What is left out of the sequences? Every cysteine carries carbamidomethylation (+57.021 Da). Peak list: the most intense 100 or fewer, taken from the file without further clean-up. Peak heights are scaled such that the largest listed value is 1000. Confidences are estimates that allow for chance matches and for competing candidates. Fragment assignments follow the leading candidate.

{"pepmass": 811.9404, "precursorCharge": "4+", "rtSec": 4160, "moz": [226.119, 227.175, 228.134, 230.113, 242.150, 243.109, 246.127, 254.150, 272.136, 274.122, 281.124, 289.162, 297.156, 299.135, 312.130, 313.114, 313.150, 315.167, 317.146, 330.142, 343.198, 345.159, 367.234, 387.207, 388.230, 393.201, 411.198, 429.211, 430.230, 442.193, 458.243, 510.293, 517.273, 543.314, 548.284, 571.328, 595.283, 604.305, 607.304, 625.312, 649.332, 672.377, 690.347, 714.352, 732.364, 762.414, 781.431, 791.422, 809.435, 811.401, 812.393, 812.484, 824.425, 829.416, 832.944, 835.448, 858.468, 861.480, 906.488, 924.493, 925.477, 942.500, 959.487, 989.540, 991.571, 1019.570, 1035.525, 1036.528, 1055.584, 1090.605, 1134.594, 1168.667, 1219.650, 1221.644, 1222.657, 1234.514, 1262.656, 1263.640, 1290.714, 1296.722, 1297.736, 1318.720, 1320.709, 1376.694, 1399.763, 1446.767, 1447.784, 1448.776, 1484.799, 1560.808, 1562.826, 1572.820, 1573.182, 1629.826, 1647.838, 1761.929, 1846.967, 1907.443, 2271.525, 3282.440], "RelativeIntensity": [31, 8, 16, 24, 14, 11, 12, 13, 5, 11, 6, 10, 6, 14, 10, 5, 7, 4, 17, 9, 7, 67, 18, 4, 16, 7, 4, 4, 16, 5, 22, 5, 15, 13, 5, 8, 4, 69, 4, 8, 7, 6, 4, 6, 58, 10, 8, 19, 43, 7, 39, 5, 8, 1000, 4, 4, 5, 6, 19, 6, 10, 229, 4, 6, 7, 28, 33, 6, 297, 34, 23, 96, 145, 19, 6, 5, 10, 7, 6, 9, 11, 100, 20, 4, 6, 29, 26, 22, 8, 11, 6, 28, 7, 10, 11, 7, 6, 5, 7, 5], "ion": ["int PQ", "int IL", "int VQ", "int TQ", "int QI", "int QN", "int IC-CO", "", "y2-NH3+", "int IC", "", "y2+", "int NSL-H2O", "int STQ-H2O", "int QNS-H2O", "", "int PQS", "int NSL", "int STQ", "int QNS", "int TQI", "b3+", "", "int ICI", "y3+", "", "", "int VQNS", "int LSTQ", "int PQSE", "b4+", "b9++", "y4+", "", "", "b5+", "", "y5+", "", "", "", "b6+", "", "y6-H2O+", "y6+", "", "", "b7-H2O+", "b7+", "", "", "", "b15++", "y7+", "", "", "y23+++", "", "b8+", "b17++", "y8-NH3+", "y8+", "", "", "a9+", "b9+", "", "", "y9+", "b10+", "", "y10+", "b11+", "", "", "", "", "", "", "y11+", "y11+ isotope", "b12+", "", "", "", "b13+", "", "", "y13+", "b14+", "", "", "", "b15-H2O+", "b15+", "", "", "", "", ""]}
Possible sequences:
1) AICILTHPIAEVQNSLSTQIIIPQSEVNR [99%]
Modifications: only the fixed ones | Elemental formula: C141H238N40O45S | Precursor error: +1.2 ppm | Protein: Rab GDP dissociation inhibitor (G4VC26) | Order not fixed by the main ion series: A1-C3, N28-R29

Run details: Species of origin: Schistosoma mansoni. Sample details: material: esophageal fragment; time: adult, 45 days after mouse infection. The protease used was trypsin.